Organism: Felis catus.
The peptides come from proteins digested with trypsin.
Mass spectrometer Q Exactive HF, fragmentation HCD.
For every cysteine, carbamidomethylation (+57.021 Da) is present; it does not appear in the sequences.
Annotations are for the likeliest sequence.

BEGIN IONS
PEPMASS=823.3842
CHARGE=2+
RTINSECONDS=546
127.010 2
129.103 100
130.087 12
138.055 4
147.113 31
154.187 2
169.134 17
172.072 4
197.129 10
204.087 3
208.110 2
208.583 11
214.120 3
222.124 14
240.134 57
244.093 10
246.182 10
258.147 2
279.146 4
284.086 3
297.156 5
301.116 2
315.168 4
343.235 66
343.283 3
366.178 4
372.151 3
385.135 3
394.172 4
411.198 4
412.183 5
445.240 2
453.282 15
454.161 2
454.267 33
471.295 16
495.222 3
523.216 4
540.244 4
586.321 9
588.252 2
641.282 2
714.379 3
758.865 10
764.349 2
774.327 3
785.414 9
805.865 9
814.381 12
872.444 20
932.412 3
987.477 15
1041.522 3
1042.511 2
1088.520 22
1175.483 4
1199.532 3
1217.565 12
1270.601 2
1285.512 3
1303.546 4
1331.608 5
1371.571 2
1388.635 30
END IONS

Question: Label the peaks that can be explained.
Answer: y_1-18 (129.103) | y_3 (343.235) | b_2-18 (240.134) | y_4-17 (454.267) | y_1 (147.113) | y_13 (1388.635) | y_10 (1088.520) | y_8 (872.444) | PV-28 internal (169.134) | y_4 (471.295) | y_4-18 (453.282) | y_9 (987.477) | precursor-18^2 (814.381) | y_1-17 (130.087) | y_11 (1217.565) | y_2 (246.182) | NE internal (244.093) | PV internal (197.129) | y_14^2 (758.865) | y_7 (785.414) | y_5 (586.321) | b_3-18 (297.156) | y_12 (1331.608) | b_4-17 (412.183) | b_5-18 (540.244) | b_3 (315.168) | GN internal (172.072) | b_4-18 (411.198) | b_11 (1175.483) | b_12 (1303.546) | y_6 (714.379) | b_9 (932.412) | b_7 (774.327) | QDQ internal (372.151) | b_6-18 (641.282) | b_11^2 (588.252) | b_2 (258.147) | GNE internal (301.116)

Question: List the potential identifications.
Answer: EKGNETDSAQDQPVK [99%]